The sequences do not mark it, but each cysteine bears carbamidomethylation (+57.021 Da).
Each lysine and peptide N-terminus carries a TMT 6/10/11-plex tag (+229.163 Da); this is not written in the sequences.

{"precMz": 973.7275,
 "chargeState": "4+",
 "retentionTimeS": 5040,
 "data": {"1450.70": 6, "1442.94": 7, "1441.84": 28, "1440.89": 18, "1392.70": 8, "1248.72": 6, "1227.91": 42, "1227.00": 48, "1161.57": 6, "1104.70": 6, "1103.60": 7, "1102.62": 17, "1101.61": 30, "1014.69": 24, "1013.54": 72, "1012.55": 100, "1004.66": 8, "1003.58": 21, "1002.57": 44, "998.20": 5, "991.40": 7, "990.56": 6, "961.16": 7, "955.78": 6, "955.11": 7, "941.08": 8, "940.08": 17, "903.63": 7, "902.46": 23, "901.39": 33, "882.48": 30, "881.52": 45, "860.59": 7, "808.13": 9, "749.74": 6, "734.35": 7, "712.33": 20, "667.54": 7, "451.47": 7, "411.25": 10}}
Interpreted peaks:
- 901.39: y8
- 451.47: y8++
- 1002.57: y9
- 1101.61: y10
- 1248.72: y11
- 860.59: y15++
- 1227.00: y22++
- 734.35: b4
- 881.52: b5
- 1012.55: b6
- 1440.89: y26++ or b10
- 882.48: b5 iso1
- 902.46: y8 iso1
- 1003.58: y9 iso1
- 1013.54: b6 iso1
- 1102.62: y10 iso1
What it could be:
- YDLLFMPPSFPFGGMENPCLTFVTPCLLAGDR	90%
Modifications: only the fixed ones
Precursor mass error: +1.6 ppm
Explained intensity: 66%
Bonds covered: 9 of 31
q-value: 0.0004
From protein: Aminopeptidase B (RNPEP, Q9H4A4)
Location: 286-317
Taxon: Homo sapiens
Precursor neutral mass: 3890.881 Da

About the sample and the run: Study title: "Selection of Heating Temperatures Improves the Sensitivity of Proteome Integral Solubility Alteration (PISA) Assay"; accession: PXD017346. The sample derives from Homo sapiens. Sample details: material: cell line lysate. Protein cleavage by trypsin. Tandem mass spectra were obtained on Orbitrap Fusion by means of CID fragmentation. Fragment m/z values are accurate only to about 0.5.